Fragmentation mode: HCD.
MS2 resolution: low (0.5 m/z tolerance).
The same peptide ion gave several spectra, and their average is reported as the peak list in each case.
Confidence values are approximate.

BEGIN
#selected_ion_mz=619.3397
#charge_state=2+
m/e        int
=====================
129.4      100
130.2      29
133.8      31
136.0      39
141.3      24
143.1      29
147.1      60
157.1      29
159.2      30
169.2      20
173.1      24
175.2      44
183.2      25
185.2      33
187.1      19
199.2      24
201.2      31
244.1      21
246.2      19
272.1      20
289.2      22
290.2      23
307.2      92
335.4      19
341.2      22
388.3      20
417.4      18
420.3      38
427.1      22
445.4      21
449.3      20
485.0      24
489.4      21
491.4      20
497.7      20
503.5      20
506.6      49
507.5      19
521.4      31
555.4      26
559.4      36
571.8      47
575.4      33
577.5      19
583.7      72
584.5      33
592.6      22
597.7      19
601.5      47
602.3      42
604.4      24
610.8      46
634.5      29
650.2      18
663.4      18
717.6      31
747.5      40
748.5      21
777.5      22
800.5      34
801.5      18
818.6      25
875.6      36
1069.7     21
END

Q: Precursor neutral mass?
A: The expression (m/z − 1.00728) × 2 evaluates to 1236.665 Da.

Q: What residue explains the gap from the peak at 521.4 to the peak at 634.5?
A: Taking the difference yields 113.1, in agreement with leucine or isoleucine (L/I), residue mass 113.1.

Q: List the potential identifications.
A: APGHQILTIC[Carbamidomethyl]K (very strong, 99%)

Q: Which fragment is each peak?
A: y2 307.2, y1 147.1, p-H2O++ 610.8, y6 747.5, y3 420.3, y7 875.6, b7 717.6, y4 521.4, y5 634.5, b8 818.6, a2 141.3, b6 604.4, y2-NH3 290.2, y2-H2O 289.2, y6 M+1 748.5, y9 1069.7, b2 169.2, b5 491.4, a4 335.4